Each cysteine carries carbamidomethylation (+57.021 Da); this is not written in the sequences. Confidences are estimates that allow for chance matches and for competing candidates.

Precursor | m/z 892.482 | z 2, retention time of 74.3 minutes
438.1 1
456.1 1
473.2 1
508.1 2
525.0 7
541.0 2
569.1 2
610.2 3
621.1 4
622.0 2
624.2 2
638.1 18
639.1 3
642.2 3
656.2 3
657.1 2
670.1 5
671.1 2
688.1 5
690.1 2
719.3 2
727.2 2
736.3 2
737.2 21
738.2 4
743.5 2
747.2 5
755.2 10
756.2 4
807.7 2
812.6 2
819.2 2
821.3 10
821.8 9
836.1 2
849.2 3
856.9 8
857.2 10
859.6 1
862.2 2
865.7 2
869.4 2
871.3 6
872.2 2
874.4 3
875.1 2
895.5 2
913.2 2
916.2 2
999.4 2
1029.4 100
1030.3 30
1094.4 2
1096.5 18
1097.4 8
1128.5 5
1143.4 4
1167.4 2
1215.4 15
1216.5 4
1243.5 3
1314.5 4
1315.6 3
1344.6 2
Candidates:
#1 GAIDIVSVPGQGSEVSLR | 0.90
PTMs: none; Theoretical neutral mass: 1782.9476 Da; Intensity explained: 62%; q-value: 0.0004; Residues whose order the peaks leave open: G1-I5, P9-Q11, S13-R18
Matched peaks:
* 569.1 = b6
* 638.1 = b7-H2O
* 639.1 = b7-H2O isotope
* 656.2 = b7
* 657.1 = b7 isotope
* 727.2 = a8
* 737.2 = b8-H2O
* 738.2 = b8-H2O isotope
* 747.2 = y7
* 755.2 = b8
* 756.2 = b8 isotope
* 857.2 = y8-H2O
* 1029.4 = y10
* 1030.3 = y10 isotope
* 1094.4 = b12
* 1128.5 = y11
* 1215.4 = y12
* 1216.5 = y12 isotope
* 1314.5 = y13
* 1315.6 = y13 isotope

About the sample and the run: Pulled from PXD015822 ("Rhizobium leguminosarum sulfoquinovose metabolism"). Derived from Rhizobium cf. leguminosarum. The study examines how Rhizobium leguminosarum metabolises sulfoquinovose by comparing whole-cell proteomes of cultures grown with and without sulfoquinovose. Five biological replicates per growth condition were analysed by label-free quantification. Sample details: material: whole cell lysate; treatment: sulfoquinovose. The protease used was trypsin. Which instrument and fragmentation? LTQ Orbitrap Elite and CID. Expect fragment mass errors of up to 0.5 m/z.